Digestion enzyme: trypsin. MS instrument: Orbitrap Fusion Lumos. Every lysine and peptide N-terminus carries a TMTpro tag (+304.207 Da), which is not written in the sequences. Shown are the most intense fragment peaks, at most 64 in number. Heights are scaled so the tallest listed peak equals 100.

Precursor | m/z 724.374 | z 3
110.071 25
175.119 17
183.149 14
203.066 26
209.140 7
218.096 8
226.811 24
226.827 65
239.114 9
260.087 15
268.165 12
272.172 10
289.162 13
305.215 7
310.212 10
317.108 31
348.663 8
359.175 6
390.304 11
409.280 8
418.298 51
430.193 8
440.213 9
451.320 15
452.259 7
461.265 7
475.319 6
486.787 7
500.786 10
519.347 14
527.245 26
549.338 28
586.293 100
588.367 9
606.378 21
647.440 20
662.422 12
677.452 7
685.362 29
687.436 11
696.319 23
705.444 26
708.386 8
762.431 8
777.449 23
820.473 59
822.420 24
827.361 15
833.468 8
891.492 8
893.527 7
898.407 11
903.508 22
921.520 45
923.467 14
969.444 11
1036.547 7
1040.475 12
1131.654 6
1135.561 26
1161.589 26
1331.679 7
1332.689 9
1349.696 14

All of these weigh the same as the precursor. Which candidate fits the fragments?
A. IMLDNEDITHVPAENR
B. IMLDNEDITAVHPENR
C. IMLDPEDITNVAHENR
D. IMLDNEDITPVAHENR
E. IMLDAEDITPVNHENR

Chosen: A (IMLDNEDITHVPAENR). Number of matched b and y ions: 14 for A, 12 for B, 7 for C, 12 for D and 6 for E.

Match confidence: 99%
Fragment annotation: 175.119 y1, 289.162 y2, 586.293 y5, 685.362 y6, 822.420 y7, 923.467 y8, 1036.547 y9, 418.298 b1, 549.338 b2, 662.422 b3, 777.449 b4, 891.492 b5, 1135.561 b7, 1349.696 b9, 1331.679 b9-18, 390.304 a1, 268.165 VPA internal, 110.071 immonium H, 305.215 cleaved tag, 1332.689 b9-18 13C